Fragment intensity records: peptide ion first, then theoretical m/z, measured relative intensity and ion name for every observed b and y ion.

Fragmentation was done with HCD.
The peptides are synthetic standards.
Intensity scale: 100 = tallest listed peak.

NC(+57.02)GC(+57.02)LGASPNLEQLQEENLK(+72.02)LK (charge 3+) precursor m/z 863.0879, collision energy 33
147.113/55 [y1]
260.197/51 [y2]
332.102/52 [b3]
460.313/88 [y3]
492.133/16 [b4]
537.295/4 [y8 2+]
573.397/25 [y4]
605.217/6 [b5]
687.440/45 [y5]
733.276/9 [b7]
816.483/61 [y6]
945.525/100 [y7]
1073.584/90 [y8]
1186.668/66 [y9]
1314.726/32 [y10]
1443.769/16 [y11]

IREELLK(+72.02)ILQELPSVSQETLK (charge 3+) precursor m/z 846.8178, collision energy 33
147.113/4 [y1]
260.197/1 [y2]
270.192/1 [b2]
361.245/3 [y3]
399.235/1 [b3]
477.785/17 [b7 2+]
490.287/3 [y4]
494.769/15 [y9 2+]
528.278/3 [b4]
534.327/9 [b8 2+]
551.311/2 [y10 2+]
590.869/2 [b9 2+]
618.346/3 [y5]
641.362/6 [b5]
654.898/1 [b10 2+]
705.378/13 [y6]
719.419/10 [b11 2+]
754.446/14 [b6]
804.446/6 [y7]
891.478/11 [y8]
954.562/38 [b7]
988.531/100 [y9]
1067.646/38 [b8]
1101.615/11 [y10]
1180.730/20 [b9]
1196.670/1 [b20 2+]
1230.658/8 [y11]
1308.789/5 [b10]
1358.716/4 [y12]
1437.831/18 [b11]
1471.800/4 [y13]
1550.915/8 [b12]
1584.884/1 [y14]

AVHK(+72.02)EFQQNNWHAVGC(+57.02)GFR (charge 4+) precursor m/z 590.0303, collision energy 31
171.113/57 [b2]
175.119/100 [y1]
262.138/17 [b6 3+]
298.634/10 [y5 2+]
308.172/25 [b3]
319.169/13 [b5 2+]
379.209/41 [y3]
392.703/12 [b6 2+]
456.732/14 [b7 2+]
508.288/76 [b4]
539.240/8 [y4]
596.261/11 [y5]
617.278/2 [y15 3+]
637.330/76 [b5]
679.311/13 [b17 3+]
728.334/14 [b18 3+]
784.399/43 [b6]
860.892/4 [y14 2+]
912.457/10 [b7]
989.952/6 [b16 2+]

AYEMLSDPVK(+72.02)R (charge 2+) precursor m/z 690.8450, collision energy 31
175.119/39 [y1]
235.108/55 [b2]
364.150/48 [b3]
375.235/6 [y2]
495.191/10 [b4]
509.273/1 [y8 2+]
571.356/100 [y4]
603.789/1 [b10 2+]
608.275/2 [b5]
655.326/1 [y10 2+]
686.383/20 [y5]
773.415/49 [y6]
886.499/31 [y7]
1006.455/1 [b9]
1017.540/27 [y8]
1146.582/24 [y9]